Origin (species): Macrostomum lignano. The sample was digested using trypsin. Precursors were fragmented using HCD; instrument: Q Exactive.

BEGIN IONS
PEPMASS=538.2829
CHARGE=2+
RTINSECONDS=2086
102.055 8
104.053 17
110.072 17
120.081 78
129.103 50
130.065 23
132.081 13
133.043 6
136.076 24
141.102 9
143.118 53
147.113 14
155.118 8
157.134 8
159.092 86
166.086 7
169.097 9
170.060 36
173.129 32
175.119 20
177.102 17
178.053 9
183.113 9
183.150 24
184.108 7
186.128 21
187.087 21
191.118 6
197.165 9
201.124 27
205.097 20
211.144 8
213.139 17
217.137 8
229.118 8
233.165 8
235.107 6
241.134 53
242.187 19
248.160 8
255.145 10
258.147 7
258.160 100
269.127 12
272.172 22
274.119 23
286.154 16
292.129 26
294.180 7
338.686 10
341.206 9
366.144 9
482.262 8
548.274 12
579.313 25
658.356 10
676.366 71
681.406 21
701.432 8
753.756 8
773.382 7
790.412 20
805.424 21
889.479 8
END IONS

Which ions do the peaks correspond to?
imm F 120.08, y1-H2O 129.10, y1 147.11, imm W 159.09, y2 248.16, a2 258.16, b2 286.15, y6^2 338.69, y4 482.26, y5 579.31, y6-H2O 658.36, y6 676.37, y7-NH3 773.38, y7 790.41, y8 889.48

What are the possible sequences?
WVNPPSFTK, probability 0.99

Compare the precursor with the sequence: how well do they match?
From the calculated m/z, 538.2822, an error of +1.3 ppm follows.

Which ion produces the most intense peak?
For m/z 258.160, the assignment is a2: the first 2 residues (WV), charge 1+, minus CO.

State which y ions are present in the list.
y1, y2, y4, y5, y6, y7 and y8.

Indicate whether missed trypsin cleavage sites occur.
No missed cleavages.